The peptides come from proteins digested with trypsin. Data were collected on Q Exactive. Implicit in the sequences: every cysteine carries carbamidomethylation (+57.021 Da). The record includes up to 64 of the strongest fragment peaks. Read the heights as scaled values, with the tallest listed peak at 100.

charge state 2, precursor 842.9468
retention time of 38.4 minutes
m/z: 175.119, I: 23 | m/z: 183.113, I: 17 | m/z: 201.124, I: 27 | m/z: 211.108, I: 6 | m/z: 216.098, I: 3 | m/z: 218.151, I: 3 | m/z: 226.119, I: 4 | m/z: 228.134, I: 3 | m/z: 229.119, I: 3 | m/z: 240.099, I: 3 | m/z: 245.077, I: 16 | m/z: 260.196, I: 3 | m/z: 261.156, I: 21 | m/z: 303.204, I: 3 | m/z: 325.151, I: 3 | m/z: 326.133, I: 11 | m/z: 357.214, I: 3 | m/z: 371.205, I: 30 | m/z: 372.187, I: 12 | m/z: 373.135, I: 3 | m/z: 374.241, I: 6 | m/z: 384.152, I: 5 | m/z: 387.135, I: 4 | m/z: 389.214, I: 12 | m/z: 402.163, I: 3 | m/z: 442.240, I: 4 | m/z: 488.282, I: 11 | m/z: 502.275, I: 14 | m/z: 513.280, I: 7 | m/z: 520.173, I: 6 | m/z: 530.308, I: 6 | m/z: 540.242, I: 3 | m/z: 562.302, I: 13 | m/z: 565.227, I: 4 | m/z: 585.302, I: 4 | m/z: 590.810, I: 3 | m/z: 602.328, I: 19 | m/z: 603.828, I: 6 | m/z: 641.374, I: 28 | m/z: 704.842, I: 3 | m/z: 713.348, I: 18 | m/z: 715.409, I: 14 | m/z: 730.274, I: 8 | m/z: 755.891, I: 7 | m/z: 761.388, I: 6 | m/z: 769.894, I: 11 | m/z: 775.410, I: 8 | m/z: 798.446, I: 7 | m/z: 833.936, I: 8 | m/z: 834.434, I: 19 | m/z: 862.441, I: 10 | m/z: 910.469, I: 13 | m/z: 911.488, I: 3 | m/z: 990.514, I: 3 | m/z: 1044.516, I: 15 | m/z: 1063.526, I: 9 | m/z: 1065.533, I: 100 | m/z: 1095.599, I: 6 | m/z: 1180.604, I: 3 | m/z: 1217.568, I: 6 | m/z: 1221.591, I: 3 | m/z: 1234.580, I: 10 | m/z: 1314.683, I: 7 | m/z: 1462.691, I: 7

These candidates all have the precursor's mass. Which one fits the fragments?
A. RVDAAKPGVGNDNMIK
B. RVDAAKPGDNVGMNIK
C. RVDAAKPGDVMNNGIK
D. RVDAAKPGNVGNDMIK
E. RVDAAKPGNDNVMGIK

B, i.e. RVDAAKPGDNVGMNIK. In terms of matched b and y ions, the counts are 11 for A, 15 for B, 11 for C, 9 for D and 9 for E.

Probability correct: 0.99
Ions assigned:
  260.196 y2
  374.241 y3
  562.302 y5
  775.410 y7
  1044.516 y10
  1314.683 y13
  371.205 b3
  442.240 b4
  513.280 b5
  641.374 b6
  910.469 b9
  1180.604 b12
  590.810 b12(2+)
  713.348 b14(2+)
  769.894 b15(2+)
  357.214 y3-NH3
  755.891 y15-H2O(2+)
  704.842 b14-NH3(2+)
  761.388 b15-NH3(2+)
  833.936 p-H2O(2+)
  834.434 p-NH3(2+)
  384.152 int PGDN
  540.242 int PGDNVG